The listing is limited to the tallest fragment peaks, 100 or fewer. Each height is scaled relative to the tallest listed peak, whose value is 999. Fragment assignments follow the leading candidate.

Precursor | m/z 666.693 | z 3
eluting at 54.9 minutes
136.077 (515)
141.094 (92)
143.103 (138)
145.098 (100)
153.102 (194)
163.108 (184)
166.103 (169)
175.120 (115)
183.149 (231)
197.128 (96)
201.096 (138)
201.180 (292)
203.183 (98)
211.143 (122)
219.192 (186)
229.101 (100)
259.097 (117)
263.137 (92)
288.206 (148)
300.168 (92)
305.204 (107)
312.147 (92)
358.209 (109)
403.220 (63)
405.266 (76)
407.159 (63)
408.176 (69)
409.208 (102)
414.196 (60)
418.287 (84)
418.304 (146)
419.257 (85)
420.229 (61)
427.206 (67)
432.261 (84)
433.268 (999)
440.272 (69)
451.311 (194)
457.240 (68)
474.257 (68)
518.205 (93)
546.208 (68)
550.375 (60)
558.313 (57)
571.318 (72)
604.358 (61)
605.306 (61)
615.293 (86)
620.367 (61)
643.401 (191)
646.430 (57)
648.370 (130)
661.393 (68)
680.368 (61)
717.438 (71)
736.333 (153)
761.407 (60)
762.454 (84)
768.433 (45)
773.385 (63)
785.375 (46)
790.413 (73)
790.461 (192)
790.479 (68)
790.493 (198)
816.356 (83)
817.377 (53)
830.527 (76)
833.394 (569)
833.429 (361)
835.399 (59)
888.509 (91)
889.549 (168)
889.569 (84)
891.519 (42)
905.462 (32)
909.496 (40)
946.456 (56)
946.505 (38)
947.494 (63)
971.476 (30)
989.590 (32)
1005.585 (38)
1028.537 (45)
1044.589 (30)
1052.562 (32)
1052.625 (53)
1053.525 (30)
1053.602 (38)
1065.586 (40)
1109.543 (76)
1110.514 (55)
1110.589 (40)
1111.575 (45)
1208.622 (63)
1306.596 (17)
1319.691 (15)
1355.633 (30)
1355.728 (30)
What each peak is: 136.077 -> immonium Y, 175.120 -> y1, 288.206 -> y2, 358.209 -> int. PIF, 433.268 -> b1, 457.240 -> y4-NH3, 546.208 -> int. PMMGE, 605.306 -> y5, 643.401 -> b3, 736.333 -> y6, 790.479 -> b4, 833.394 -> y7, 889.549 -> b5, 1052.625 -> b6, 1109.543 -> y9, 1208.622 -> y10
Match: [+304.2054]-QPIFVYIPMMGELR
Match confidence: 99%
Modifications: an iTRAQ 8-plex tag on the N-terminus; Calculated mass: 1997.0785 Da; Cleavages seen: 10 of 13; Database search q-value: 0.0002; Neutral mass: 1997.057 Da

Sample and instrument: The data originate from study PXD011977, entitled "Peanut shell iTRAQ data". Organism: Arachis hypogaea. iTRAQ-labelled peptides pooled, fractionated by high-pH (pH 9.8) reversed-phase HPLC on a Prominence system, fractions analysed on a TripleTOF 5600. Sample details: run type: fraction series; material: shell; extract: high-pH reversed-phase peptide fraction; itraq channels: mixed treatment conditions. Proteolysis: trypsin. The peptides were measured on TripleTOF 5600.